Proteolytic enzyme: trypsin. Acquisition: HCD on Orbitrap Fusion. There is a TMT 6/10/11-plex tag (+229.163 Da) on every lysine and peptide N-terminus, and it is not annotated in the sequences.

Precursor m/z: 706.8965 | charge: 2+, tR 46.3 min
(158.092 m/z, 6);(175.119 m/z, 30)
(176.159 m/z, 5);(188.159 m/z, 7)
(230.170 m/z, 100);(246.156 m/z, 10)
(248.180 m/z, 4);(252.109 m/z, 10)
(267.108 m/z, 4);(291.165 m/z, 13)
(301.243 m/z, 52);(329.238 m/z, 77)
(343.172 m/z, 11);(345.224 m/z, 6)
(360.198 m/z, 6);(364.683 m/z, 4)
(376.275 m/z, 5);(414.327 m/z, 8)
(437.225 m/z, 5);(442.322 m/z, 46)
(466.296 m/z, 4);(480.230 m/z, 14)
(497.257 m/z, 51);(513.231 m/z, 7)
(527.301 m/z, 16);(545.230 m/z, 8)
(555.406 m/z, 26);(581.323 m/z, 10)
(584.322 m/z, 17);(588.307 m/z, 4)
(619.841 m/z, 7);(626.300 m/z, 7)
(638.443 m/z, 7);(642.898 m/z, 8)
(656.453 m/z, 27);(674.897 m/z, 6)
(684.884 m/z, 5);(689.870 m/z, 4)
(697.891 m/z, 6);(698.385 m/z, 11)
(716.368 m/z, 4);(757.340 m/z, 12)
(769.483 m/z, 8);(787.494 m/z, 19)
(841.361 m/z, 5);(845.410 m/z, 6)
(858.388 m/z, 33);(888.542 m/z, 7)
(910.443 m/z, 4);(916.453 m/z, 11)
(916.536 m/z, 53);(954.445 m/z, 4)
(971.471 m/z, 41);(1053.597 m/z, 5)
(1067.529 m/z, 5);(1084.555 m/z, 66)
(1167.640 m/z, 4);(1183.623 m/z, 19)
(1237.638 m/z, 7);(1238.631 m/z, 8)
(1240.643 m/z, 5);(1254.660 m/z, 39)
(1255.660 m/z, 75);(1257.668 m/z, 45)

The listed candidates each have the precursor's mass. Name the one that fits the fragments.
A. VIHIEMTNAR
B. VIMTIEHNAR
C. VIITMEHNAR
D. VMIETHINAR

Best fit: C
Matched fragment ions of the b and y series: 12 for A, 16 for B, 20 for C and 10 for D.

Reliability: 99%
Identified fragments:
mz,ion
158.092,y1-NH3
175.119,y1
230.170,cleaved tag
246.156,y2
252.109,internal HN
267.108,internal EH
301.243,a1
329.238,b1
343.172,y3-NH3
360.198,y3
414.327,a2
442.322,b2
480.230,y4-NH3
497.257,y4
527.301,b7++
555.406,b3
584.322,b8++
619.841,b9++
626.300,y5
638.443,b4-H2O
656.453,b4
697.891,precursor-H2O++
698.385,precursor-NH3++
757.340,y6
769.483,b5-H2O
787.494,b5
841.361,y7-NH3
858.388,y7
888.542,a6
916.536,b6
954.445,y8-NH3
971.471,y8
1053.597,b7
1067.529,y9-NH3
1084.555,y9
1167.640,b8